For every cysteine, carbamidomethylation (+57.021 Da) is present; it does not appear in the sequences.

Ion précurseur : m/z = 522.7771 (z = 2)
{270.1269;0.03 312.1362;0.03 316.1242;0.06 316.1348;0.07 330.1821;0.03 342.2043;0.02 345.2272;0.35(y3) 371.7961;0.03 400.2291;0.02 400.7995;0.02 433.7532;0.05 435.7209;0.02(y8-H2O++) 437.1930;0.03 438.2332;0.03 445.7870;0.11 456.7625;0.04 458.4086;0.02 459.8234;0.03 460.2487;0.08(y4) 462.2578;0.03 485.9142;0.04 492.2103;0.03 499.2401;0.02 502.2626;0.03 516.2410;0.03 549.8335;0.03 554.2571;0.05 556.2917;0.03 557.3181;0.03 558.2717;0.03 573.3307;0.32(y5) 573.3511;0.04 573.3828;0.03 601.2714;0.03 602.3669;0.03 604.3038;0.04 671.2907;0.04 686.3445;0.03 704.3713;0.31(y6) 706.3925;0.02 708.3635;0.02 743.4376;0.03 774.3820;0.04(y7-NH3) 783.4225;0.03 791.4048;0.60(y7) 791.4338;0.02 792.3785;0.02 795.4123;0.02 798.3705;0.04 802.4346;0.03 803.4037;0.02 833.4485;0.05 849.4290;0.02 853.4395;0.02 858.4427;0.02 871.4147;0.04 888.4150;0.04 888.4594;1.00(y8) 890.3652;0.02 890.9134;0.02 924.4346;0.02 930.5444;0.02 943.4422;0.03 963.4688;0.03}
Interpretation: GVPSMIDGIR
Chance of being right: 99%
Modifications: none; Molecular formula: C44H77N13O14S; Theoretical neutral mass: 1043.5434 Da; Precursor error: -3.6 ppm; Backbone bonds with an ion: 6 of 9; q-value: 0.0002; Order not fixed by the main ion series: G1-V2, G8-R10

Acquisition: The sample was prepared from Caulobacter vibrioides NA1000. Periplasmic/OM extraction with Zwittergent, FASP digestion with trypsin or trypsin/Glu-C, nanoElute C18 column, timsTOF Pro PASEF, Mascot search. Sample conditions: strain: NA1000; medium: PYE. Proteins were subjected to digestion with trypsin. The peptides were measured on timsTOF Pro.